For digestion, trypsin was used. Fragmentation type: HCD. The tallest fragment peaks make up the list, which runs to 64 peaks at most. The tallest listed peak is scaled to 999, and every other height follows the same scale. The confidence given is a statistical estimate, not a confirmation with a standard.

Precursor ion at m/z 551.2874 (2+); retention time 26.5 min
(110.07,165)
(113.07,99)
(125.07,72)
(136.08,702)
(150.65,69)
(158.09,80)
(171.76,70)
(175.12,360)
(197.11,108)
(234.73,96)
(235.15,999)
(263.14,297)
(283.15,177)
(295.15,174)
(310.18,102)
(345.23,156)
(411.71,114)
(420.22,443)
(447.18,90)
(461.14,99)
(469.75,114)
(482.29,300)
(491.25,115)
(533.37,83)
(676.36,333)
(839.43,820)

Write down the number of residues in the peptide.
The peptide has 9 residues.

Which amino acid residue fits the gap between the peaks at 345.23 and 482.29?
Observed difference: 137.06. Matching residue: histidine (H). Residue mass: 137.06.

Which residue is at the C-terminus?
Arginine (R).

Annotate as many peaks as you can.
175.12 [y(1)] | 345.23 [y(3)] | 482.29 [y(4)] | 310.18 [y(5)++] | 676.36 [y(6)] | 839.43 [y(7)] | 420.22 [y(7)++] | 469.75 [y(8)++] | 263.14 [b(2)] | 158.09 [y(1)-NH3] | 235.15 [a(2)] | 110.07 [imm(H)] | 136.08 [imm(Y)]

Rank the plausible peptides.
YVYGHHGIR - secure

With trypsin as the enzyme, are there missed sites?
None.